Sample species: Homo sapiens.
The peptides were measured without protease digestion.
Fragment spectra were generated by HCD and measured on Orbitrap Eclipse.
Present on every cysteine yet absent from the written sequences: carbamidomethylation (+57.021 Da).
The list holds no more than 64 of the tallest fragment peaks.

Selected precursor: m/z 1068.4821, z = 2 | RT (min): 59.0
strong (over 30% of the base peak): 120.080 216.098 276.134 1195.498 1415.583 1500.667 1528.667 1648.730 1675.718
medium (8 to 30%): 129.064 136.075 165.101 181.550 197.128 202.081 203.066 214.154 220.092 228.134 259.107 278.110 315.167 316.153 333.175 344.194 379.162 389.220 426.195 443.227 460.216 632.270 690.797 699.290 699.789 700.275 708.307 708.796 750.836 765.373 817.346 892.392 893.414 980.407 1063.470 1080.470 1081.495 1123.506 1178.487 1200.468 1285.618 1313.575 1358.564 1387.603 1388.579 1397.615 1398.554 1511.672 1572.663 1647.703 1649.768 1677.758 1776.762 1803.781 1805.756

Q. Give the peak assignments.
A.
220.092,y2
333.175,y3
216.098,b2
379.162,b3
892.392,b8
1080.470,b10
1195.498,b11
1358.564,b12
1415.583,b13
1528.667,b14
1675.718,b15
1803.781,b16
202.081,y2-H2O
203.066,y2-NH3
315.167,y3-H2O
316.153,y3-NH3
443.227,y4-H2O
1178.487,b11-NH3
1398.554,b13-NH3
699.290,b13-H2O++
699.789,b13-NH3++
1500.667,a14
129.064,int(AG)
228.134,int(IN)
276.134,int(FQ)
389.220,int(IFQ)
460.216,int(DRST)
120.080,imm(F)
136.075,imm(Y)

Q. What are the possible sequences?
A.
1. TNYNAGDRSTDYGIFQINS | 99%

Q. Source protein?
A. Lysozyme C (LYZ, P61626), residues 61 to 79.

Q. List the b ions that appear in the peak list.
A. b2, b3, b8, b10, b11, b12, b13, b14, b15 and b16.

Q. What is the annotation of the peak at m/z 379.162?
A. The ion b3 accounts for m/z 379.162: the first 3 residues (TNY), charge 1+.

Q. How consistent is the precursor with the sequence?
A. Calc. m/z 1068.4851, error -2.8 ppm.